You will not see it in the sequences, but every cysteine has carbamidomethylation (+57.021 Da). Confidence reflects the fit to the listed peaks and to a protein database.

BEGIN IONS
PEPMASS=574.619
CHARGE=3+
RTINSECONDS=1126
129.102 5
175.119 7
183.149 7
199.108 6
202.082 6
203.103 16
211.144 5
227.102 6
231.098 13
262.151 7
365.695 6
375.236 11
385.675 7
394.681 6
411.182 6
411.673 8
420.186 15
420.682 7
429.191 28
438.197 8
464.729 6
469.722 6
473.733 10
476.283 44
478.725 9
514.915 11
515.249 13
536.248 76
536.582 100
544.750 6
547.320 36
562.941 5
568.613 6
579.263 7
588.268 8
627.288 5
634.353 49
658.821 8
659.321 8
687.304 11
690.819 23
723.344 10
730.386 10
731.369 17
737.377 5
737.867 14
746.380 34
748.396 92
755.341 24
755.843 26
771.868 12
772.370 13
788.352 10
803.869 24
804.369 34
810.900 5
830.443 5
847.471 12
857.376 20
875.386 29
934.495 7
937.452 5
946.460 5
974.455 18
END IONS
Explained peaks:
175.119 y1
262.151 y2
375.236 y3
476.283 y4
547.320 y5
634.353 y6
748.396 y7
847.471 y8
934.495 y9
746.380 y14 2+
810.900 y15 2+
231.098 b2
687.304 b6
788.352 b7
394.681 b7 2+
875.386 b8
438.197 b8 2+
974.455 b9
544.750 b10 2+
588.268 b11 2+
730.386 y7-H2O
731.369 y7-NH3
365.695 y7-H2O 2+
830.443 y8-NH3
737.377 y14-H2O 2+
737.867 y14-NH3 2+
385.675 b7-H2O 2+
857.376 b8-H2O
429.191 b8-H2O 2+
478.725 b9-H2O 2+
579.263 b11-H2O 2+
203.103 a2
946.460 a9
568.613 precursor-H2O 3+
202.082 internal NS
Peptide: TEGRDQTSVNSATLSR
Certainty: 99%
Other candidates: none found
Modifications: none
Formula: C67H116N24O29
Theoretical neutral mass: 1720.8340 Da
Intensity explained: 54%

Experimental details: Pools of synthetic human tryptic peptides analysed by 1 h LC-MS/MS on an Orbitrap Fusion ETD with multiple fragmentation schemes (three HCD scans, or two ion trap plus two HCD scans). Conditions of this sample: run type: standard. Which fragmentation method? HCD. No biological sample was used; the peptides were synthesised.